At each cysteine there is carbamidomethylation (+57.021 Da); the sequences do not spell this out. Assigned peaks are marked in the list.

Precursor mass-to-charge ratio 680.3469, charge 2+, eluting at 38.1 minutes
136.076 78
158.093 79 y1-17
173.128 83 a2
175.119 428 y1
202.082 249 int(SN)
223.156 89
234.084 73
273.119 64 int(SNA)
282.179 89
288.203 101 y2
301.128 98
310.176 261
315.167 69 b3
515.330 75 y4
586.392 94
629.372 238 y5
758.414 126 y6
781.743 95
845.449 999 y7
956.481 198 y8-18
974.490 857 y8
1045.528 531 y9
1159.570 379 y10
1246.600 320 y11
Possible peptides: {"ISNAESENQVLR": "99%"}
Molecular formula: C55H94N18O22 | Calculated mass: 1358.6790 Da | Error: +0.2 ppm | Matched intensity: 85% | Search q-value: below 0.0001 | Protein's organism: Cajanus cajan

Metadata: Species sampled: Cajanus cajan. Protease used: trypsin. The instrument was Q Exactive HF.